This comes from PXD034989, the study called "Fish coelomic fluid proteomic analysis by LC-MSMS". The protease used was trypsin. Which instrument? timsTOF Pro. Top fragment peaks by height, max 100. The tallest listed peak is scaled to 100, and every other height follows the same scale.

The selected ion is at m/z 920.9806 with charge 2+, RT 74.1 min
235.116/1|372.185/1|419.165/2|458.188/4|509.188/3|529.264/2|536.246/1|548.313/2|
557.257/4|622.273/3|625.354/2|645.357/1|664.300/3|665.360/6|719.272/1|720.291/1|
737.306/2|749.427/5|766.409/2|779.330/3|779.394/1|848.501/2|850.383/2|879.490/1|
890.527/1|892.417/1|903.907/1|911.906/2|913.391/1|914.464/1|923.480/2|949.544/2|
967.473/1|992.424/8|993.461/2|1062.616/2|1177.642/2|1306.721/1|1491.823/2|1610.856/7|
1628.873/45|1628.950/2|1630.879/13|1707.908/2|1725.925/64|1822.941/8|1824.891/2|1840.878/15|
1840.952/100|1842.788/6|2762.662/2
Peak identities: y6 749.427 | y7 848.501 | y8 949.544 | y9 1062.616 | y10 1177.642 | y13 1491.823 | y14 1628.873 | y15 1725.925 | b5 536.246 | b6 664.300 | b7 779.330 | b8 892.417 | b9 993.461 | y14-H2O 1610.856 | y15-H2O 1707.908 | b4-H2O 419.165 | p 1840.952
What it could be:
  DPHSVQDITVSLFVQR (confidence 99%)
Modifications: none
Molecular formula: C81H129N23O26
Monoisotopic mass: 1839.9479 Da
Measured neutral mass: 1839.947 Da